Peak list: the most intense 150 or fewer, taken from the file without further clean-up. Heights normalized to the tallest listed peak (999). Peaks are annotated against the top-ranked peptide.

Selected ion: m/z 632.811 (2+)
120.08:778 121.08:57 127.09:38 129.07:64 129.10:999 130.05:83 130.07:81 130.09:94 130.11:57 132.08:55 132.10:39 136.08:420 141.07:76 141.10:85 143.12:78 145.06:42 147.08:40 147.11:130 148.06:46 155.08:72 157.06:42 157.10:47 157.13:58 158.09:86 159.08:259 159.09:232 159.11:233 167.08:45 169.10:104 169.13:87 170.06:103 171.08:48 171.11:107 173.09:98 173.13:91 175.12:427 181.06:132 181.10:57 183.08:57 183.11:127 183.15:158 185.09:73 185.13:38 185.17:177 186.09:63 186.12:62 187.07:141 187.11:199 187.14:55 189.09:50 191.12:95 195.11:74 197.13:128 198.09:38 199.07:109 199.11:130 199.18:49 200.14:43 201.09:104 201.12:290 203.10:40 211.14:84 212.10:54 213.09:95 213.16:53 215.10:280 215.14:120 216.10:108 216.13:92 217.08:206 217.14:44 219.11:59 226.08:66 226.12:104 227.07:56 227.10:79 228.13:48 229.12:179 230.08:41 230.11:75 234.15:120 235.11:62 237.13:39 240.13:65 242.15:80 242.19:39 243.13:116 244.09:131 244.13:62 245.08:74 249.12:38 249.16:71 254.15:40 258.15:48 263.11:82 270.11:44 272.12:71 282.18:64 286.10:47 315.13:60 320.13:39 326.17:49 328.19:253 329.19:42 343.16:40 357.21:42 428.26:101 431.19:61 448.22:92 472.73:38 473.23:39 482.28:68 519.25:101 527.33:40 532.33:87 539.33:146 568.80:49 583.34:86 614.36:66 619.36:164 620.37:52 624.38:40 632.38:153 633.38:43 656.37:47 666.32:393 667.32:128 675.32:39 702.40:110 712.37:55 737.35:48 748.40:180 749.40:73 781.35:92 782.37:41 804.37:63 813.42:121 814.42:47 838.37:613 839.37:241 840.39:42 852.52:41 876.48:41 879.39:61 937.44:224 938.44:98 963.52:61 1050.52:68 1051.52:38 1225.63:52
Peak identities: y1 +R 175.12; y4 +GSE 448.22; y5 +A 519.25; y6 +F 666.32; y7 +D 781.35; y8 +G 838.37; y9 +V 937.44; y10 +L 1050.52; b2 +VD 215.10; b3 +L 328.19; y1-17 158.09; y4-17 431.19; a2 187.11; internal AGS-18 198.09; internal AGS 216.10; internal VGD 272.12; internal GDF 320.13; Imm-F 120.08; Imm-F iso1 121.08; b3 iso1 329.19; y6 iso1 667.32; y8 iso1 839.37; y9 iso1 938.44; y10 iso1 1051.52
Top candidate: VDLVGDFAGSER (0.99)
Calculated monoisotopic mass: 1263.6095 Da
Share of listed intensity explained: 28%
Backbone bonds with an ion: 8 of 11
Order taken from the database: V1-D2, G9-E11

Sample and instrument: Proteolytic enzyme: trypsin. Acquired on Q Exactive.